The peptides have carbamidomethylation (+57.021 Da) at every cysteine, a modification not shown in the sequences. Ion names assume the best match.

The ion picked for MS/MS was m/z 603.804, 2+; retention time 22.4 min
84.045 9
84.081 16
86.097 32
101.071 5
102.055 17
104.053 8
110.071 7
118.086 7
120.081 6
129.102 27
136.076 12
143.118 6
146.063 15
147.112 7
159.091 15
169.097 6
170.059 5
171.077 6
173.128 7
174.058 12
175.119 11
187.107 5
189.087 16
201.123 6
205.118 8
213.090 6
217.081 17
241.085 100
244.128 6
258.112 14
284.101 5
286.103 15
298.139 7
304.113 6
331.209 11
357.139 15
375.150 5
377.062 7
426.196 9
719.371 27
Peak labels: y1 (147.11), y6 (719.37), b2 (217.08), b3 (304.11), b4 (375.15), y1-18 (129.10), b3-18 (286.10), b4-18 (357.14), a2 (189.09), immonium E-18 (84.05), immonium K-17 (84.08), immonium L/I (86.10), immonium Q (101.07), immonium E (102.06), immonium F (120.08)
First choice: TDSALQPAFEK (99%)
Mods: none
Chemical formula: C53H83N13O19
Explained intensity: 42%
Backbone bonds with an ion: 5 of 10
Measured neutral mass: 1205.593 Da

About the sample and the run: The enzyme used for digestion was trypsin. Peptides were fragmented with HCD and the spectra were recorded on Q Exactive HF.